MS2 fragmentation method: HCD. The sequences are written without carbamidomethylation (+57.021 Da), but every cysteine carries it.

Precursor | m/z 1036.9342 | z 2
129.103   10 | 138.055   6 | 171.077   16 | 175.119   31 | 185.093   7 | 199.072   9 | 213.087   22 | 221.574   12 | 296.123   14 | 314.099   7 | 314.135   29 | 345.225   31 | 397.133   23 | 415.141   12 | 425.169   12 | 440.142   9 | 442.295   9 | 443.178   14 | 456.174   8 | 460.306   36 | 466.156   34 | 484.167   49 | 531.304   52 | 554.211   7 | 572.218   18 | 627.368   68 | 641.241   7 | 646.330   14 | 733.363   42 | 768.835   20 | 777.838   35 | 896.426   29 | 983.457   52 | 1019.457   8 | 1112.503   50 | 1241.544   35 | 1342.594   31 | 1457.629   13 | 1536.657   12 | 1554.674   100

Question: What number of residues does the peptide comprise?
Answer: Peptide length = 18 residues.

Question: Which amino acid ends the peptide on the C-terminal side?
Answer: Arginine, written R.

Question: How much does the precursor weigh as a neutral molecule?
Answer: Taking the proton mass 1.00728 off the m/z and then multiplying by 2 gives 2071.854 Da.

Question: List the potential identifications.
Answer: QSDTSPDTEESYSDWGLR (confidence 0.99)

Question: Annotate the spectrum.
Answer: 175.119 y1 | 185.093 internal SP | 199.072 b2-17 | 213.087 internal PD | 296.123 internal PDT-18 | 314.099 b3-17 | 314.135 internal PDT | 345.225 y3 | 415.141 b4-17 | 443.178 internal PDTE | 531.304 y4 | 572.218 internal PDTEE | 646.330 y5 | 733.363 y6 | 768.835 y13-18^2+ | 777.838 y13^2+ | 896.426 y7 | 983.457 y8 | 1112.503 y9 | 1241.544 y10 | 1342.594 y11 | 1457.629 y12 | 1536.657 y13-18 | 1554.674 y13

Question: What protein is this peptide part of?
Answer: Group XIIB secretory phospholipase A2-like protein (PLA2G12B, Q9BX93), residues 20 to 37.

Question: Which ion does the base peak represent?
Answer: You are looking at y13 at m/z 1554.674, which corresponds to the last 13 residues (PDTEESYSDWGLR), charge 1+.

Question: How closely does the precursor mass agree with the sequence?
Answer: -3.3 ppm, based on a calculated m/z of 1036.9376.

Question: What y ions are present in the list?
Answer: y1, y3, y4, y5, y6, y7, y8, y9, y10, y11, y12 and y13.